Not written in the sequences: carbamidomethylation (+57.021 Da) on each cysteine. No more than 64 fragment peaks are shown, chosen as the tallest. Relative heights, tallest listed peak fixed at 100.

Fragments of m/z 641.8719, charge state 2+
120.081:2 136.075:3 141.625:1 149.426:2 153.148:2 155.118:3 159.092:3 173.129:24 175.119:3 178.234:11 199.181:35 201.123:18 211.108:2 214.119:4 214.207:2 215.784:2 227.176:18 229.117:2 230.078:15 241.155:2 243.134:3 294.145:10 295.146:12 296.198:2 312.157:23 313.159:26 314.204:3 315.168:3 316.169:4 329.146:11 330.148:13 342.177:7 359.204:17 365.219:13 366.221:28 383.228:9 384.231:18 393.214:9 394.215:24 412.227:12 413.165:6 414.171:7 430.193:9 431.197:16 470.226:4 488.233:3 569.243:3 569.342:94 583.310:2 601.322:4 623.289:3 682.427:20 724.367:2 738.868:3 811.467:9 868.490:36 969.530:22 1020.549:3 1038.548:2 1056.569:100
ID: LLSTGEIPIPSR
Match probability: 0.99
PTMs: none
Precursor mass error: -0.0 ppm
Bonds covered: 7 of 11
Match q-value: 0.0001
Protein match: FAST kinase domain-containing protein 4 (LOC113493386, A0A7E5VFX6)
Position in protein: 377-388
Measured neutral mass: 1281.729 Da
Residues whose order the peaks leave open: G5-E6, P8-I9, P10-S11
Ions assigned:
175.119: y1 +R
359.204: y3 +PS
569.342: y5 +PI
682.427: y6 +I
868.490: y8 +GE
969.530: y9 +T
1056.569: y10 +S
227.176: b2 +LL
314.204: b3 +S
601.322: b6 +TGE
342.177: y3-NH3
296.198: b3-H2O
583.310: b6-H2O
199.181: a2
173.129: int. LS-CO
201.123: int. LS
243.134: int. EI

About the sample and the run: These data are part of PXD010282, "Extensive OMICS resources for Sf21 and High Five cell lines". Species listed for the study: Spodoptera frugiperda and Trichoplusia ni. Recorded for this sample: strain: High Five; material: cells; extract: tryptic peptides, high pH reversed-phase prefractionated; method: MaxQuant Andromeda peak list, HCD FTMS. Proteins were proteolysed with trypsin. The peak lists were processed by MaxQuant, which moves fragments of known charge to their 1+ m/z.